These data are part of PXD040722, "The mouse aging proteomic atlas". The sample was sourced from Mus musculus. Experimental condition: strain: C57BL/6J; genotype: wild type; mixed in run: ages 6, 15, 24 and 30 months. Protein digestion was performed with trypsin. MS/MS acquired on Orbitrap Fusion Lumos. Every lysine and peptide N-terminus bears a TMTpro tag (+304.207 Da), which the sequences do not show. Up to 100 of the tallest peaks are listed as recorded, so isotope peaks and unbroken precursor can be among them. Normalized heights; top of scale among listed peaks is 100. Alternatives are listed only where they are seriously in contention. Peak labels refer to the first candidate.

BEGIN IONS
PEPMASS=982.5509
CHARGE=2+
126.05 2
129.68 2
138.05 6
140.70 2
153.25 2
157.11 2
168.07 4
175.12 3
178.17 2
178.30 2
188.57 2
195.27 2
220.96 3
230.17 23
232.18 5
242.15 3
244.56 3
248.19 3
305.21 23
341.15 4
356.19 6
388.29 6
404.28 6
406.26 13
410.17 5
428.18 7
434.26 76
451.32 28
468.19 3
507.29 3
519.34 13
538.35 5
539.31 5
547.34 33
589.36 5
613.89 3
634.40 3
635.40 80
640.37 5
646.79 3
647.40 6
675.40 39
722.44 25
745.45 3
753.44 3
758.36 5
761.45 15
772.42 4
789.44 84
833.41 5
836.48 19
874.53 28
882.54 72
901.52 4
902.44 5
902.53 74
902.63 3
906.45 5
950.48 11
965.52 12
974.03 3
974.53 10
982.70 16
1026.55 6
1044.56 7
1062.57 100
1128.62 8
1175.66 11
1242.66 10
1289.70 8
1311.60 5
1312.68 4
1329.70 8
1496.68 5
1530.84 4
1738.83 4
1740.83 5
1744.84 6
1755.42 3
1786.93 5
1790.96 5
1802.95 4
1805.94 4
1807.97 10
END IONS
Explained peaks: 451.32 y1 +K | 538.35 y2 +S | 635.40 y3 +P | 722.44 y4 +S | 836.48 y5 +N | 965.52 y6 +E | 1062.57 y7 +P | 1175.66 y8 +L | 1289.70 y9 +N | 1530.84 y11 +IQ | 434.26 b1 +E | 547.34 b2 +I | 675.40 b3 +Q | 789.44 b4 +N | 902.53 b5 +L | 1128.62 b7 +PE | 1242.66 b8 +N | 1329.70 b9 +S | 1044.56 y7-H2O | 772.42 b4-NH3 | 406.26 a1 | 519.34 a2 | 647.40 a3 | 761.45 a4 | 874.53 a5 | 974.03 precursor-NH3^2+ | 242.15 int(IQ) | 341.15 int(PEN) | 356.19 int(IQN) | 428.18 int(PENS) | 305.21 intact tag
Possible peptides:
  EIQNLPENSPSK 0.99
Backbone bonds with an ion: 11 of 11
Species: Mus musculus
Observed mass: 1963.087 Da
Residues whose order the peaks leave open: none